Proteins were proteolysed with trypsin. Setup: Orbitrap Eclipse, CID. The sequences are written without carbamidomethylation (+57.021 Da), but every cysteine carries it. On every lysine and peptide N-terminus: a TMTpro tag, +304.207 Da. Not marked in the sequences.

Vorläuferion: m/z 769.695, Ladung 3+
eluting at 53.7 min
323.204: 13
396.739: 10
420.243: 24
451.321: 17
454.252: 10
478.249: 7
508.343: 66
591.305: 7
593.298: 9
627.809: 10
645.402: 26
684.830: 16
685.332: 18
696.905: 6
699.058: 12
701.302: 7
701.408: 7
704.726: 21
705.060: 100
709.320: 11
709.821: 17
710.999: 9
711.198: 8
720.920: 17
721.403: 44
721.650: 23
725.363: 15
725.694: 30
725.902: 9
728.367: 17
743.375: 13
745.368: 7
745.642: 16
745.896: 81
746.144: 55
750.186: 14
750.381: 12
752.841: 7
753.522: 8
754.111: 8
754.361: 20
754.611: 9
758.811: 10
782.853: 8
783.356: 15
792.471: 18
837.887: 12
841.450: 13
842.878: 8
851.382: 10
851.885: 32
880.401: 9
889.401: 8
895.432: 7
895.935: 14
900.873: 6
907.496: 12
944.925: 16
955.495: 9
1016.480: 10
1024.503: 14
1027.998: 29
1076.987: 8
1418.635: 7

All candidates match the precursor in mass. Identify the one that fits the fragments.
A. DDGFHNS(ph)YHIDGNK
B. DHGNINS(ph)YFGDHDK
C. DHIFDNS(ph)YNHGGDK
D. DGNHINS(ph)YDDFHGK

D - DGNHINS(ph)YDDFHGK. The b and y ions that match come to 2 for A, 7 for B, 2 for C and 15 for D.

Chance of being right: 0.99
Peak identities: 323.20 [y3²⁺], 396.74 [y4²⁺], 420.24 [b1], 451.32 [y1], 454.25 [y5²⁺], 478.25 [b6²⁺], 508.34 [y2], 591.31 [b3], 593.30 [y7²⁺], 627.81 [y8-H3PO4²⁺], 645.40 [y3], 684.83 [y9-H3PO4²⁺], 685.33 [y9-H3PO4²⁺ M+1], 709.32 [b10-H3PO4²⁺], 709.82 [b10-H3PO4²⁺ M+1], 728.37 [b4], 782.85 [b11-H3PO4²⁺], 783.36 [b11-H3PO4²⁺ M+1], 792.47 [y4], 841.45 [b5], 851.38 [b12-H3PO4²⁺], 895.43 [y13-H3PO4²⁺], 895.94 [y13-H3PO4²⁺ M+1], 907.50 [y5], 955.50 [b6]